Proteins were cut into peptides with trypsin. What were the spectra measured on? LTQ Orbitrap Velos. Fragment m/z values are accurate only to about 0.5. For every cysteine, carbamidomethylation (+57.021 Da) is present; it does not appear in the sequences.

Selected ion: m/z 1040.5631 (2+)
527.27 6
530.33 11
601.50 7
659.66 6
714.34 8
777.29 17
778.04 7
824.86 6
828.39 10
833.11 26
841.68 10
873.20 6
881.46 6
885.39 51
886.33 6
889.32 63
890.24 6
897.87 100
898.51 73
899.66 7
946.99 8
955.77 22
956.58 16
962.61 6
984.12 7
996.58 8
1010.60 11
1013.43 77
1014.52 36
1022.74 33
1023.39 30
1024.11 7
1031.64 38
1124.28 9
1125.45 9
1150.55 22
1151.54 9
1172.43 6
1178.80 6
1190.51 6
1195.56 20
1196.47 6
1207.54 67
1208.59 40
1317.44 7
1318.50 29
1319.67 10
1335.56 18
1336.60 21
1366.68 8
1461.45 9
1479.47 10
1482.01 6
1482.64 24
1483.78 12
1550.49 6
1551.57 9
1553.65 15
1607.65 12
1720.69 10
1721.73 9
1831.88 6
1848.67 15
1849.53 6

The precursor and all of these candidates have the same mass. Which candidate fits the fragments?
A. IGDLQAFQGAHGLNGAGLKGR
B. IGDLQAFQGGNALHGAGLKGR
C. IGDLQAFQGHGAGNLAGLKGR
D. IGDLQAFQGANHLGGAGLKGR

Candidate C, IGDLQAFQGHGAGNLAGLKGR. b and y ions matched to peaks: 21 for A, 20 for B, 27 for C and 20 for D.

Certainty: firm, 99%
Ion assignments:
* 527.27 = b5
* 530.33 = y5
* 714.34 = y7
* 777.29 = y16^2+
* 828.39 = y8
* 873.20 = b8
* 885.39 = y9
* 886.33 = y9 isotope
* 897.87 = y18^2+
* 984.12 = y20^2+
* 996.58 = y11-NH3
* 1013.43 = y11
* 1014.52 = y11 isotope
* 1031.64 = prec-H2O^2+
* 1124.28 = b11
* 1150.55 = y12
* 1151.54 = y12 isotope
* 1190.51 = y13-NH3
* 1195.56 = b12
* 1196.47 = b12 isotope
* 1207.54 = y13
* 1208.59 = y13 isotope
* 1318.50 = y14-NH3
* 1319.67 = y14-NH3 isotope
* 1335.56 = y14
* 1366.68 = b14
* 1479.47 = b15
* 1482.64 = y15
* 1483.78 = y15 isotope
* 1553.65 = y16
* 1607.65 = b17
* 1720.69 = b18
* 1721.73 = b18 isotope
* 1831.88 = b19-NH3